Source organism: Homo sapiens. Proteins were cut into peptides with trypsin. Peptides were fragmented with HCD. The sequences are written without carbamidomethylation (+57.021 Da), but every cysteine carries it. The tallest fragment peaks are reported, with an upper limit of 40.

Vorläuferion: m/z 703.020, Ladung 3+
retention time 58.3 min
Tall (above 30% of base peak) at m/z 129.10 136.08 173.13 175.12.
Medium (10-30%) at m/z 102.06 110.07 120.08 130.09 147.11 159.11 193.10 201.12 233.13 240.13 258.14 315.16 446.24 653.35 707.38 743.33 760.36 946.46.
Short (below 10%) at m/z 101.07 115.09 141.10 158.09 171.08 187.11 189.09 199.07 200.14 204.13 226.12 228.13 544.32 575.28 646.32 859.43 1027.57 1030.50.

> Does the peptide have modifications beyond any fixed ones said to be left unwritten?
No modification to report.

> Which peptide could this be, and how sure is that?
EKTYNALNNLSVNAENQGK (prob. 0.99)

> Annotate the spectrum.
101.07  imm. Q
102.06  a1
129.10  y1-H2O
130.09  y1-NH3
136.08  imm. Y
147.11  y1
173.13  int. LS-CO
187.11  y2-NH3
200.14  int. LN-CO
201.12  int. LS
204.13  y2
228.13  int. LN
240.13  b2-H2O
258.14  b2
446.24  y4
575.28  y5
743.33  y7-NH3
760.36  y7
859.43  y8
946.46  y9
1030.50  b9-H2O

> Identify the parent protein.
Armadillo repeat-containing X-linked protein 1 (ARMCX1, Q9P291), residues 265 to 283.

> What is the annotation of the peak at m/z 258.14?
Ion: b2. m/z: 258.14. Corresponds to the first 2 residues (EK), charge 1+.

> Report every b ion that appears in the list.
b2.